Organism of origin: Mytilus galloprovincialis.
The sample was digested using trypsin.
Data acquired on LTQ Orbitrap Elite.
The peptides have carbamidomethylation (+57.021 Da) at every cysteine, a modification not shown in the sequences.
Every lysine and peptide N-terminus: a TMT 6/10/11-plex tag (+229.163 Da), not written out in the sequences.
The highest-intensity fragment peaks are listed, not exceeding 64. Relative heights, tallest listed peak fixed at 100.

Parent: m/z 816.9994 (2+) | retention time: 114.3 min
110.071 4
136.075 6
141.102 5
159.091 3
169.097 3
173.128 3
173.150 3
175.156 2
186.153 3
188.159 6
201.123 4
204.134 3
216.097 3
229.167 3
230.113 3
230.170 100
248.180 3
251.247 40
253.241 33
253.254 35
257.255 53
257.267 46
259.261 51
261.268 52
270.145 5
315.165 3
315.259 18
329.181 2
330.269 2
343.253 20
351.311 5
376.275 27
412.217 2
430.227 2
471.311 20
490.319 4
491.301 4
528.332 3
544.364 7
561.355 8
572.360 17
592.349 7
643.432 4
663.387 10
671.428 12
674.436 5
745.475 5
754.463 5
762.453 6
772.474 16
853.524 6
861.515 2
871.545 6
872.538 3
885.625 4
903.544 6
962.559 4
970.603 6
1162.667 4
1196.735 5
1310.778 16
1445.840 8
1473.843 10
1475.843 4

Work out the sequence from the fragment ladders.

The precursor has m/z 816.9994 and charge 2+, which gives a neutral mass of 1631.984 Da.

y ladder, starting at 19.018 for water plus a proton, read from the C-terminus:
y1 376.275: +357.257 = K(+229.16)
y2 491.301: +115.026 = D
y3 592.349: +101.048 = T
y4 663.387: +71.038 = A
y5 762.453: +99.066 = V
y6 861.515: +99.062 = V
y7 962.559: +101.044 = T
Intact peptide (MH+) less the final y ion: 670.43 = an unresolved gap

b series read N-terminus first; origin at a proton (1.007):
b1 343.253: +342.246 = L/I with the terminal +229.16
b2 471.311: +128.058 = Q
b3 572.360: +101.049 = T
b4 671.428: +99.068 = V
b5 772.474: +101.046 = T
b6 871.545: +99.071 = V
b7 970.603: +99.058 = V

Result: IQTVTVVATDK, 1631.986 Da (calculated). Note that the steps do not separate L from I.

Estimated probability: 99%
Identified fragments:
230.170 cleaved tag
376.275 y1
343.253 b1
471.311 b2
315.259 a1
572.360 b3
772.474 b5
671.428 b4
663.387 y4
592.349 y3
544.364 a3
970.603 b7
762.453 y5
871.545 b6
853.524 b6-H2O
754.463 b5-H2O
643.432 a4
491.301 y2
962.559 y7
861.515 y6
329.181 int(QTV)
430.227 int(QTVT)